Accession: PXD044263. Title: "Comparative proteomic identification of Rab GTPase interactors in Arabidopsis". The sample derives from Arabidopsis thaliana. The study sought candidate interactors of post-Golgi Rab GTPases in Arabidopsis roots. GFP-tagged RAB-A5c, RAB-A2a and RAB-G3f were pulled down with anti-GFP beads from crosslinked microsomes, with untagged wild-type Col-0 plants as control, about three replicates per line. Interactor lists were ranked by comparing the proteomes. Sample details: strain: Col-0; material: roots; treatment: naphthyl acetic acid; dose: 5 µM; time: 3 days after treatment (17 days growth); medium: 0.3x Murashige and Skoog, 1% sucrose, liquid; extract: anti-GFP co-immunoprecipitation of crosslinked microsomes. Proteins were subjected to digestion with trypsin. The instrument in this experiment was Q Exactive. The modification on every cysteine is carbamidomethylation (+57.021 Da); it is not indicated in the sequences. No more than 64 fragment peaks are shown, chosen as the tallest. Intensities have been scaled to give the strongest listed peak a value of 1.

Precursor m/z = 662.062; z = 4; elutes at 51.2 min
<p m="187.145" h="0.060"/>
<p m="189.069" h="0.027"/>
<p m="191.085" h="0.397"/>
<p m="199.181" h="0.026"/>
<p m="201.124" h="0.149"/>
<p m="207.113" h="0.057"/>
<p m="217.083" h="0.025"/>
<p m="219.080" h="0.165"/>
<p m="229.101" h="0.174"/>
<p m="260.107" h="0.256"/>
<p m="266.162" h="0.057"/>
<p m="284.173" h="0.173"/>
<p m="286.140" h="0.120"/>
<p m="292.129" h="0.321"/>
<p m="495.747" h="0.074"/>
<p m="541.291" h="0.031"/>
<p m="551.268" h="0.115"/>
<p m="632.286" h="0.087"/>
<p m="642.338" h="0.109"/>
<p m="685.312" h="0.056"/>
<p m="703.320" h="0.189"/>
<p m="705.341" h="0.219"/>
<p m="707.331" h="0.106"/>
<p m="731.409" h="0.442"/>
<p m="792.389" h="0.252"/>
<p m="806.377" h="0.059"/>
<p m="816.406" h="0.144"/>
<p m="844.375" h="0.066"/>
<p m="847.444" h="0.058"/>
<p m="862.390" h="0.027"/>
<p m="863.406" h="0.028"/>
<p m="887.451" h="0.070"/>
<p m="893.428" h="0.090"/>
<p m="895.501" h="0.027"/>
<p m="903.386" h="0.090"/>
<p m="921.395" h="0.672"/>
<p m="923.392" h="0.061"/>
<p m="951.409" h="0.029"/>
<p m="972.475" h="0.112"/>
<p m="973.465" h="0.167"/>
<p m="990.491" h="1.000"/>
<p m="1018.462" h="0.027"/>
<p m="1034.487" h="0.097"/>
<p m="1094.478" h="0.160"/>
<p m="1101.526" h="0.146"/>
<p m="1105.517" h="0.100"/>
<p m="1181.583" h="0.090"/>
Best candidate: SMAGTKDTEIAMGAYQPNHTWAHK
ID confidence: 0.90
Lower-ranked matches: none
Mods: none
Formula: C114H173N33O36S2
Calculated monoisotopic mass: 2644.2162 Da
Intensity explained: 66%
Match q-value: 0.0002
Neutral mass: 2644.219 Da
Order not fixed by the main ion series: S1-M2, A3-E9, G13-Q16, N18-H19, W21-A22, H23-K24
Labelled peaks: MG internal = 189.069; a2 = 191.085; DT internal = 217.083; b2 = 219.080; MAG internal = 260.107; y2-H2O = 266.162; y2 = 284.173; YQ internal = 292.129; y8++ = 495.747; y4 = 541.291; y9-NH3++ = 551.268; y5 = 642.338; y12++ = 705.341; PNHTWA internal = 707.331; y14++ = 806.377; y7 = 893.428; b9-H2O = 903.386; b9 = 921.395; y8-H2O = 972.475; y8-NH3 = 973.465; y8 = 990.491; b10 = 1034.487; y9-NH3 = 1101.526; b11 = 1105.517